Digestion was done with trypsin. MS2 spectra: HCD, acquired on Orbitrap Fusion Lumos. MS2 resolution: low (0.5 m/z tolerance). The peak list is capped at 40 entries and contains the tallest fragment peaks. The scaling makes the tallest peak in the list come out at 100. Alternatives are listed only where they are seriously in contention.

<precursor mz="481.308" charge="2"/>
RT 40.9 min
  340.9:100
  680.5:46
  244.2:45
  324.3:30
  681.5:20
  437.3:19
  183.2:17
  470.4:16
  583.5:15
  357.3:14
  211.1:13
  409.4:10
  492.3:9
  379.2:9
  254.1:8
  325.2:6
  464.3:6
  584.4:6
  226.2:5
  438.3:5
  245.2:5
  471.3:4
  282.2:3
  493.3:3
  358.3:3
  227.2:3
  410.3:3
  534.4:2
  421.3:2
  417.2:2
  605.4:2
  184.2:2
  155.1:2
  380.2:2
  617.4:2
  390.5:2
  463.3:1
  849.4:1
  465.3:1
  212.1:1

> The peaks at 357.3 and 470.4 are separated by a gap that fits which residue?
Here the gap is 113.1, a match for leucine or isoleucine (L/I) with its residue mass of 113.1.

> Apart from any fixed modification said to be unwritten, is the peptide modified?
Yes. Modification entry: cyclisation to pyroglutamate on the N-terminus.

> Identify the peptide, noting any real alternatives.
[-17.0265]-QAVPLLIPK (firm, 99%)

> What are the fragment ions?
[(340.9, "y6²⁺"), (680.5, "y6"), (244.2, "y2"), (681.5, "y6 iso1"), (183.2, "b2"), (470.4, "y4"), (583.5, "y5"), (357.3, "y3"), (492.3, "b5"), (379.2, "b4"), (254.1, "a3"), (464.3, "a5"), (584.4, "y5 iso1"), (226.2, "y2-H2O"), (471.3, "y4 iso1"), (282.2, "b3"), (493.3, "b5 iso1"), (358.3, "y3 iso1"), (605.4, "b6"), (155.1, "a2"), (380.2, "b4 iso1")]

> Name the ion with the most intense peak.
m/z 340.9 is y6²⁺: the last 6 residues (PLLIPK), charge 2+.

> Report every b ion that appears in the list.
b2, b3, b4, b5 and b6.